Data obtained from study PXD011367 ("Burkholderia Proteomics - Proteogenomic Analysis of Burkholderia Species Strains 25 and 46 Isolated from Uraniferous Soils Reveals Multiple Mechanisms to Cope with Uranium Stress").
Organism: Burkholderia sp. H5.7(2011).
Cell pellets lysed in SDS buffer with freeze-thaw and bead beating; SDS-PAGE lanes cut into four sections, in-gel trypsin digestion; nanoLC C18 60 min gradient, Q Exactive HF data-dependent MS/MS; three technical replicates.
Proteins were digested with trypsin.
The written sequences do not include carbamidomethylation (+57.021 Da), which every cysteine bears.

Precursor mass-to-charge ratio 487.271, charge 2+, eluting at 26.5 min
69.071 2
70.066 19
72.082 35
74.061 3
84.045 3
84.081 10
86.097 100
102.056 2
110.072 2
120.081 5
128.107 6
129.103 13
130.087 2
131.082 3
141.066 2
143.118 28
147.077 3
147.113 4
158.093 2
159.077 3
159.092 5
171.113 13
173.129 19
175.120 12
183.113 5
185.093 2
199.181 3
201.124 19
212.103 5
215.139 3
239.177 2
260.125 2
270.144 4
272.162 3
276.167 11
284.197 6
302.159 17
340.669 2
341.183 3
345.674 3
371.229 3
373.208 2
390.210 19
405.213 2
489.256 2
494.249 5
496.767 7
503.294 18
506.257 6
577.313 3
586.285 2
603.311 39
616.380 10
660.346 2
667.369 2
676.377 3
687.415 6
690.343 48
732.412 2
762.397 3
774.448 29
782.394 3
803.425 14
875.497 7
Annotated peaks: nothing assigned
Candidate sequences: not identified